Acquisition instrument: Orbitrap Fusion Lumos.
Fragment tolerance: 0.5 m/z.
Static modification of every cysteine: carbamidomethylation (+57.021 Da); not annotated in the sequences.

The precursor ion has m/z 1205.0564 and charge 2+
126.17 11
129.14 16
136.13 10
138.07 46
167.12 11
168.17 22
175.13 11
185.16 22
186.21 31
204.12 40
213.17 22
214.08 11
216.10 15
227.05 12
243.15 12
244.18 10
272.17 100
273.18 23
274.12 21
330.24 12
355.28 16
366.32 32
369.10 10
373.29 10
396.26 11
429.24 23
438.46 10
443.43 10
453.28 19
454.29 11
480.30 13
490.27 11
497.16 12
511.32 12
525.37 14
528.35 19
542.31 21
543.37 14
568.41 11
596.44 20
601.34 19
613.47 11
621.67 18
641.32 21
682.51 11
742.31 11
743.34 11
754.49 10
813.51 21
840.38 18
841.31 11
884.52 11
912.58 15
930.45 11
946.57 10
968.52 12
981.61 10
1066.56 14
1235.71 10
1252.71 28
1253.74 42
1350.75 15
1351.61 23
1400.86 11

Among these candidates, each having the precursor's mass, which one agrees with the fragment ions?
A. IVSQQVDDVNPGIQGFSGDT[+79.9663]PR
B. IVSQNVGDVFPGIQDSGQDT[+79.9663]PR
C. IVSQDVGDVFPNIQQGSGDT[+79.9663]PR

Option B. The b and y ions that match come to 6 for A, 13 for B and 8 for C.

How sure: 95%
Identified fragments: 175.13 is y1 | 272.17 is y2 | 453.28 is y3 | 840.38 is y7 | 1253.74 is y11 | 213.17 is b2 | 542.31 is b5 | 641.32 is b6 | 813.51 is b8 | 912.58 is b9 | 355.28 is y3-H3PO4 | 742.31 is y7-H3PO4 | 1252.71 is y12-H3PO4 | 525.37 is b5-NH3 | 185.16 is a2 | 613.47 is a6 | 884.52 is a9 | 841.31 is y7 isotope